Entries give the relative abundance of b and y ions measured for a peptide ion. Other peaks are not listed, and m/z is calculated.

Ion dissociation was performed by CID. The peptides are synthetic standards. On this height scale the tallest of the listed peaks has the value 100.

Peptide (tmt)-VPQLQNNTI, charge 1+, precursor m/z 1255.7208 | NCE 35
554.350 8 b3
589.294 2 y5
667.434 12 b4
702.378 5 y6
795.493 17 b5
909.536 22 b6
927.489 100 y8
1023.578 18 b7
1124.626 23 b8

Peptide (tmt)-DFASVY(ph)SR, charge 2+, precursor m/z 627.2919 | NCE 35
262.151 6 y2
345.197 100 b1
346.144 12 y5(2+)
492.266 43 b2
505.181 24 y3
563.303 71 b3
604.249 28 y4
650.335 39 b4
691.281 59 y5
749.403 54 b5
762.318 45 y6
909.387 97 y7
992.433 25 b6
1079.465 24 b7

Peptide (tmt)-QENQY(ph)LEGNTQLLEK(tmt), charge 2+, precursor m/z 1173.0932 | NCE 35
358.229 9 b1
376.276 50 y1
487.271 40 b2
505.318 38 y2
601.314 32 b3
618.402 53 y3
729.373 31 b4
731.486 37 y4
859.545 21 y5
960.593 37 y6
972.403 28 b5
1074.636 18 y7
1085.487 41 b6
1131.657 100 y8
1214.529 70 b7
1260.700 41 y9
1271.551 16 b8
1373.784 31 y10
1385.594 21 b9
1486.641 5 b10
1614.700 8 b11
1616.813 16 y11
1727.784 33 b12
1744.872 4 y12
1840.868 22 b13
1858.915 12 y13
1969.911 25 b14
1987.958 5 y14

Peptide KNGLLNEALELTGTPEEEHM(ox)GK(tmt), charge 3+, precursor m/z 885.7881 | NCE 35
359.199 28 y4(2+)
376.276 26 y1
385.214 4 b7(2+)
413.251 5 b4
423.721 5 y5(2+)
433.297 90 y2
477.274 1 b9(2+)
488.242 14 y6(2+)
526.335 3 b5
541.796 2 b10(2+)
552.763 4 y7(2+)
580.333 47 y3
598.338 43 b11(2+)
601.290 55 y8(2+)
640.378 7 b6
648.862 37 b12(2+)
651.813 4 y9(2+)
677.372 4 b13(2+)
680.324 50 y10(2+)
717.392 52 y4
727.896 11 b14(2+)
730.848 2 y11(2+)
769.420 21 b7
776.422 4 b15(2+)
787.390 6 y12(2+)
840.457 8 b8
846.434 41 y5
851.911 3 y13(2+)
905.465 2 b17(2+)
908.453 4 y14(2+)
943.972 20 y15(2+)
953.541 5 b9
969.986 3 b18(2+)
975.477 21 y6
1008.493 3 y16(2+)
1038.516 100 b19(2+)
1065.515 1 y17(2+)
1082.584 3 b10
1104.519 13 y7
1112.034 49 b20(2+)
1122.057 2 y18(2+)
1140.544 17 b21(2+)
1178.599 2 y19(2+)
1195.668 35 b11
1201.572 90 y8
1207.109 3 y20(2+)
1264.131 2 y21(2+)
1296.716 99 b12
1353.737 11 b13
1359.641 54 y10
1454.785 39 b14
1680.880 8 b16
1809.923 7 b17
1938.965 14 b18

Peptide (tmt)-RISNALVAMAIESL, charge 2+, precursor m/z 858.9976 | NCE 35
348.177 1 y3
386.271 10 b1
492.314 7 b7(2+)
499.355 3 b2
527.832 35 b8(2+)
532.298 1 y5
586.387 3 b3
593.352 38 b9(2+)
628.871 98 b10(2+)
663.338 2 y6
685.413 43 b11(2+)
700.430 4 b4
734.375 3 y7
749.934 98 b12(2+)
771.467 10 b5
793.450 100 b13(2+)
833.444 5 y8
884.552 8 b6
946.528 1 y9
983.620 22 b7
1017.565 3 y10
1054.657 17 b8
1185.698 10 b9
1256.735 11 b10
1331.724 1 y13
1369.819 6 b11
1498.861 1 b12

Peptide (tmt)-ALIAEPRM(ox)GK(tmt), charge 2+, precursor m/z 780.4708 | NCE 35
301.207 7 b1
376.276 6 y1
414.291 13 b2
417.247 6 y5(2+)
433.297 3 y2
517.287 2 y7(2+)
527.375 16 b3
564.326 2 b8(2+)
573.829 2 y8(2+)
580.333 4 y3
592.837 1 b9(2+)
598.413 12 b4
630.371 4 y9(2+)
727.455 100 b5
736.434 16 y4
833.486 61 y5
962.529 4 y6
980.609 4 b7
1033.566 12 y7
1127.644 1 b8
1146.650 6 y8
1184.666 1 b9
1259.734 6 y9

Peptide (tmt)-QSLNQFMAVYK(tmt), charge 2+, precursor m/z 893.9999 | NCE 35
358.229 30 b1
376.276 40 y1
445.261 28 b2
539.339 100 y2
558.345 23 b3
638.407 45 y3
672.388 33 b4
709.445 54 y4
800.446 55 b5
840.485 56 y5
947.515 46 b6
987.553 52 y6
1078.555 46 b7
1115.612 25 y7
1149.592 64 b8
1229.655 44 y8
1248.661 73 b9
1342.739 15 y9
1411.724 31 b10
1429.771 45 y10

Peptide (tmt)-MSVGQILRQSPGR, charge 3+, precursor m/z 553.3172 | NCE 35
175.119 14 y1
329.193 19 y3
361.211 12 b1
407.238 7 y7(2+)
416.225 26 y4
448.243 21 b2
527.809 23 y9(2+)
544.284 35 y5
547.311 40 b3
556.320 2 y10(2+)
557.834 26 b8(2+)
604.333 19 b4
605.854 19 y11(2+)
621.863 53 b9(2+)
649.370 40 y12(2+)
665.379 100 b10(2+)
713.906 5 b11(2+)
732.391 72 b5
742.416 79 b12(2+)
845.475 26 b6
958.559 7 b7

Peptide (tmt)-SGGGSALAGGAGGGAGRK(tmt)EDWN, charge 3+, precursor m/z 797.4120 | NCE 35
646.336 30 b6
735.884 10 b17(2+)
759.420 100 b7
830.457 20 b8
1015.537 10 b11
1037.517 20 y21(2+)
1072.558 50 b12

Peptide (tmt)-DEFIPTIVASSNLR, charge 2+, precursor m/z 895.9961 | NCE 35
345.197 10 b1
474.240 20 b2
576.310 2 y5
621.308 52 b3
647.347 5 y6
734.392 53 b4
746.416 7 y7
859.500 3 y8
932.493 3 b6
960.547 3 y9
1045.577 6 b7
1057.600 100 y10
1144.645 5 b8
1170.684 13 y11
1215.682 3 b9
1302.714 1 b10
1317.753 14 y12
1446.795 9 y13
1503.789 1 b12
1616.873 2 b13

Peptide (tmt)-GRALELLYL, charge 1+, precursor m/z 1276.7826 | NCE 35
443.293 12 b2
514.330 7 b3
627.414 19 b4
756.457 100 b5
834.497 2 y7
869.541 19 b6
982.625 44 b7
990.598 10 y8
1145.688 92 b8

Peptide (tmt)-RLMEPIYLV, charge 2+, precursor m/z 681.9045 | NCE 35
231.170 2 y2
380.223 4 b4(2+)
428.749 4 b5(2+)
485.291 12 b6(2+)
499.355 1 b2
566.823 80 b7(2+)
604.370 13 y5
623.365 100 b8(2+)
630.396 3 b3
759.438 11 b4
969.575 12 b6
1132.639 13 b7

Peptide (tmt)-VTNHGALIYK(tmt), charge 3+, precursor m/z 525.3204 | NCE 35
326.715 3 y3(2+)
341.198 7 b4(2+)
369.708 22 b5(2+)
376.276 21 y1
383.257 1 y4(2+)
405.227 87 b6(2+)
430.286 1 b2
447.287 12 y6(2+)
461.769 100 b7(2+)
515.816 8 y7(2+)
518.311 20 b8(2+)
539.339 76 y2
544.329 6 b3
599.843 17 b9(2+)
623.361 1 y9(2+)
652.423 34 y3
681.388 5 b4
765.507 18 y4
809.447 1 b6
836.544 4 y5
893.566 4 y6

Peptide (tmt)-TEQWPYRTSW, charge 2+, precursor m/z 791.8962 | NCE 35
292.129 3 y2
331.218 18 b1
393.177 1 y3
460.260 59 b2
549.278 9 y4
562.270 2 y8(2+)
588.319 83 b3
595.811 67 b7(2+)
646.335 12 b8(2+)
689.851 87 b9(2+)
712.341 9 y5
774.398 100 b4
809.394 91 y6
871.451 5 b5
995.473 44 y7
1034.514 24 b6
1123.532 41 y8
1190.616 2 b7
1252.575 23 y9
1291.663 1 b8
1378.695 2 b9